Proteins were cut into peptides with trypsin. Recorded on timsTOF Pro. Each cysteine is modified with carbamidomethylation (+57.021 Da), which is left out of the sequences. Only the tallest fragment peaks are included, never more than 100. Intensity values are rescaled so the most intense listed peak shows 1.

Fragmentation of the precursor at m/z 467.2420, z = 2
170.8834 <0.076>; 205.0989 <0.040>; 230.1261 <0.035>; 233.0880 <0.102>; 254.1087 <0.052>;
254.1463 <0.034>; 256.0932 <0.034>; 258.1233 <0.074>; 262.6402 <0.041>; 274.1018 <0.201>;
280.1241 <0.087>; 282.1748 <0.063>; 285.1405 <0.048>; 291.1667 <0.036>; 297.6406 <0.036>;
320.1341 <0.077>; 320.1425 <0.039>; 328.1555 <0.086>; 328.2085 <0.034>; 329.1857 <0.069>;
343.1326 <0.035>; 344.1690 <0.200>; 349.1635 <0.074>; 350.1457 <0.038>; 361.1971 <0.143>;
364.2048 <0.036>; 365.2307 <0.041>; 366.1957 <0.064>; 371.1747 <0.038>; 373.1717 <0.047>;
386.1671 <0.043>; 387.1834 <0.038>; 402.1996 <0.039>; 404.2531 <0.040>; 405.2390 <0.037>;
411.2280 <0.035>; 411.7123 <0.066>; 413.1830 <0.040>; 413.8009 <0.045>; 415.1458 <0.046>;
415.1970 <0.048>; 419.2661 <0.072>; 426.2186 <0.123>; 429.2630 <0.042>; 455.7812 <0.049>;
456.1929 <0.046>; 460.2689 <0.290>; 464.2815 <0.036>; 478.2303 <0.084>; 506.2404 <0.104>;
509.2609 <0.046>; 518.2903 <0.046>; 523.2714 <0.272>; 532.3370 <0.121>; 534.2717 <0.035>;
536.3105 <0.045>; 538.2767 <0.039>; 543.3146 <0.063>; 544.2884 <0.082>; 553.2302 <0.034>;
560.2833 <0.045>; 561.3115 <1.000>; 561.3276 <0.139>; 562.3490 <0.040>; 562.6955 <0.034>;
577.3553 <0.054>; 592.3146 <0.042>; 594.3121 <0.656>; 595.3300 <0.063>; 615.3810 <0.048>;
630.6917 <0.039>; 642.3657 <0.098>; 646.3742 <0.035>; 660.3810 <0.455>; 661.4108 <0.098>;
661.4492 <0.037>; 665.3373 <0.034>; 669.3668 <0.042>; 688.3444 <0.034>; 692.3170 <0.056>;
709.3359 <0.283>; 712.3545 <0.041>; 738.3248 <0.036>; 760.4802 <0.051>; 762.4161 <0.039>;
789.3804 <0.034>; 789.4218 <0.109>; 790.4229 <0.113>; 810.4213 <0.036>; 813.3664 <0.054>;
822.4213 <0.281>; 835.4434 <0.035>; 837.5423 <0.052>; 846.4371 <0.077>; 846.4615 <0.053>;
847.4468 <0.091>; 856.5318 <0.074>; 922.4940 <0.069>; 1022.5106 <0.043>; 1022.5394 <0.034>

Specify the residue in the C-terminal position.
Residue: arginine (R).

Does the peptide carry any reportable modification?
No.

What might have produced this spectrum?
SGEVTVWR
Confidence: near certain

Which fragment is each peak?
256.09 is b3-H2O+, 274.10 is b3+, 344.17 is y2-NH3+, 361.20 is y2+, 373.17 is b4+, 387.18 is GEVT internal, 460.27 is y3+, 544.29 is y4-NH3+, 561.31 is y4+, 642.37 is y5-H2O+, 660.38 is y5+, 789.42 is y6+, 846.44 is y7+